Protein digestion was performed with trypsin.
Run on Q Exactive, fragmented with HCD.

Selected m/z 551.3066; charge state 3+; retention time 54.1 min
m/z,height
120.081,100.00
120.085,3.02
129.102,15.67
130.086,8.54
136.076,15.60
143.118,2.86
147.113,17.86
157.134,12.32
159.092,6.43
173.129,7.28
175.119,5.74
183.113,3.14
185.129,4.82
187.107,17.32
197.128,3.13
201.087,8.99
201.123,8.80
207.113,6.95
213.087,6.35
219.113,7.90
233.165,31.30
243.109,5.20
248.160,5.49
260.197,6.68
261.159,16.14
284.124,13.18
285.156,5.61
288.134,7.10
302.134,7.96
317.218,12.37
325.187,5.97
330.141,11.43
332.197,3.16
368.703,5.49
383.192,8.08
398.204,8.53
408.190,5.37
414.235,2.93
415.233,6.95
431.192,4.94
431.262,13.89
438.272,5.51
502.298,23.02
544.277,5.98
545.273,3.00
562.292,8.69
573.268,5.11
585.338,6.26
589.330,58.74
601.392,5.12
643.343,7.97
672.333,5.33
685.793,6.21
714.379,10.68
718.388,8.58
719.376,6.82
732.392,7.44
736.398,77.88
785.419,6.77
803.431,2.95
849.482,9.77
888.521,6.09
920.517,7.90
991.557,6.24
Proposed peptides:
* LFAETVAAIFSANGIK [99%]
Modifications: none
Elemental formula: C77H122N18O22
Matched intensity: 78%
Backbone bonds with an ion: 13 of 15
Neutral mass: 1650.898 Da
Order not shown by the fragments: L1-F2, E4-T5
Assignments: y1 (147.113) | y2 (260.197) | y3 (317.218) | y4 (431.262) | y5 (502.298) | y6 (589.330) | y7 (736.398) | y7^2 (368.703) | y8 (849.482) | y9 (920.517) | y10 (991.557) | b2 (261.159) | b3 (332.197) | b5 (562.292) | b7 (732.392) | b8 (803.431) | y1-18 (129.102) | y1-17 (130.086) | y4-17 (414.235) | y7-18 (718.388) | y7-17 (719.376) | b5-18 (544.277) | b6-18 (643.343) | b7-18 (714.379) | b8-18 (785.419) | a2 (233.165) | internal-AI-28 (157.134) | internal-TV-28 (173.129) | internal-TV-18 (183.113) | internal-AI (185.129) | internal-AE (201.087) | internal-TV (201.123) | internal-FA (219.113) | internal-ANG (243.109) | internal-AET-18 (284.124) | internal-NGI (285.156) | internal-AET (302.134) | internal-SANG (330.141) | imm F (120.081)